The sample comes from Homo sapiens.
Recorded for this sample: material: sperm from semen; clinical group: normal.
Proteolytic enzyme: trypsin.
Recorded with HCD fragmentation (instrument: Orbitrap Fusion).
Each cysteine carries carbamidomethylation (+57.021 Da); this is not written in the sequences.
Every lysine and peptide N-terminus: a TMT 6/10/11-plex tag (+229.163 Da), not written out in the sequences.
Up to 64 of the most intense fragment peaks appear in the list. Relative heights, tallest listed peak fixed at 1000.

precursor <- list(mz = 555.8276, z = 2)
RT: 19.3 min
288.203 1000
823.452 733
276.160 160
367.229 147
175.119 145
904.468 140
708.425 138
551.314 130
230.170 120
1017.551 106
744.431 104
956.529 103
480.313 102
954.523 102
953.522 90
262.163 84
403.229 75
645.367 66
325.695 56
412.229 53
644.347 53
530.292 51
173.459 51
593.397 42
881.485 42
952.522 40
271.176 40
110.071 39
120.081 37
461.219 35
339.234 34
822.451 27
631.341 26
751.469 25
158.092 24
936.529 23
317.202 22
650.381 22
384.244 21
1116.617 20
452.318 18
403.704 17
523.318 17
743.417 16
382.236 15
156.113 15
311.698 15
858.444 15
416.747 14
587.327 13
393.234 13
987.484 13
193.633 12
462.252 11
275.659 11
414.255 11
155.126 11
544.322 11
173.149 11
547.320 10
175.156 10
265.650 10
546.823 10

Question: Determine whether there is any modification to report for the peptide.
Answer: None to report.

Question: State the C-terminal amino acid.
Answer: R = arginine.

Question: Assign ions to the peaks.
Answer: y1 = 175.119 | y2 = 288.203 | y3 = 403.229 | y5 = 631.341 | y6 = 744.431 | b1 = 367.229 | b2 = 480.313 | b3 = 593.397 | b4 = 708.425 | b5 = 823.452 | b5++ = 412.229 | b6 = 936.529 | y1-NH3 = 158.092 | y2-NH3 = 271.176 | a1 = 339.234 | a2 = 452.318 | precursor-H2O++ = 546.823 | imm(H) = 110.071 | intact tag = 230.170 | precursor-H2O++ 13C = 547.320

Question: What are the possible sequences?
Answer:
1) HILDDIR: 0.99
Likely interfering peptide: YHFEDVGGVQGAR [z=3] - b2 = 530.292 | y6 = 587.327 | y7 = 644.347 | y8 = 743.417 | y9 = 858.444 | y10 = 987.484